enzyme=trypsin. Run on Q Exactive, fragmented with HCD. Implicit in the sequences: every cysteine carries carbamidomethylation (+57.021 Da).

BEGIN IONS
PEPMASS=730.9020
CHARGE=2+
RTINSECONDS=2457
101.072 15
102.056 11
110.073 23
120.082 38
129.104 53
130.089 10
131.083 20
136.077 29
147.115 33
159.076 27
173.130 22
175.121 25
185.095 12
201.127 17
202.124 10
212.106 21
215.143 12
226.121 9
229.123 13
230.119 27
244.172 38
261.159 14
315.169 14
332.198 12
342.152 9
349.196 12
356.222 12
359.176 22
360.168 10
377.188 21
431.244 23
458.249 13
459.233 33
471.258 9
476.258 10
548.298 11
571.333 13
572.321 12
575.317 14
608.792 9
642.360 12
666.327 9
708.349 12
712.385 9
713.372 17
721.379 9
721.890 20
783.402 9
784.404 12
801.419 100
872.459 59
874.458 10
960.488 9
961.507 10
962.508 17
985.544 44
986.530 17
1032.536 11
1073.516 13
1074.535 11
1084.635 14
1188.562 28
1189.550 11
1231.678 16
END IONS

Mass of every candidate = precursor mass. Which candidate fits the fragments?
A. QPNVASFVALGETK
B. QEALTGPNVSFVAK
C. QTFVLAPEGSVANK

Answer: C

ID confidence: 99%
Ion assignments:
y1+: 147.12
y2+: 261.16
y3+: 332.20
y6+: 575.32
y8+: 801.42
y9+: 872.46
y10+: 985.54
y12+: 1231.68
b2+: 230.12
b3+: 377.19
b4+: 476.26
y1-H2O+: 129.10
y1-NH3+: 130.09
y3-NH3+: 315.17
y8-H2O+: 783.40
y8-NH3+: 784.40
b2-H2O+: 212.11
b3-H2O+: 359.18
b4-H2O+: 458.25
b4-NH3+: 459.23
b5-H2O+: 571.33
b5-NH3+: 572.32
a1+: 101.07
a2+: 202.12
a3+: 349.20
precursor-H2O++: 721.89
immonium E: 102.06
immonium F: 120.08